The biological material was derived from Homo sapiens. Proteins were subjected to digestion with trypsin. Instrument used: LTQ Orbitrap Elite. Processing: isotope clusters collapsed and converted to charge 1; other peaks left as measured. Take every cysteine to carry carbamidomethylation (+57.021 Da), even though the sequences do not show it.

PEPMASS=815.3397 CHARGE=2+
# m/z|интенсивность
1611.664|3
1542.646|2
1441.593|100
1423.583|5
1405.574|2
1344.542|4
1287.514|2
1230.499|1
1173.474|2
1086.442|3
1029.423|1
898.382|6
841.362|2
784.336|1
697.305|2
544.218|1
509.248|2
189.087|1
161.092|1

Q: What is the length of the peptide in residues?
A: A total of 19 residues.

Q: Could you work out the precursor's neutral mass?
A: M = (m/z − 1.00728) × 2 = 1628.665 Da.

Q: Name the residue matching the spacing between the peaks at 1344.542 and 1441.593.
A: The match is proline (P): gap 97.051, residue mass 97.053.

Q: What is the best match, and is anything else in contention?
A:
1) STPGGGSGMGGSGMGGYGR (0.99)

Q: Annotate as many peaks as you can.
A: 1441.593 is y17 | 898.382 is y10 | 1423.583 is y17-H2O | 1344.542 is y16 | 1086.442 is y12 | 1173.474 is y13 | 841.362 is y9 | 1287.514 is y15 | 1542.646 is y18 | 509.248 is y5 | 697.305 is y7 | 1230.499 is y14 | 784.336 is y8 | 1029.423 is y11 | 189.087 is b2 | 161.092 is a2

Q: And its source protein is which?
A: Heterogeneous nuclear ribonucleoprotein H3 (HNRNPH3, P31942), residues 269 to 287.

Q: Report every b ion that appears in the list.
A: b2.

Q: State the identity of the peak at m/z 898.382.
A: mz=898.382; ion=y10; description=the last 10 residues (GGSGMGGYGR), charge 1+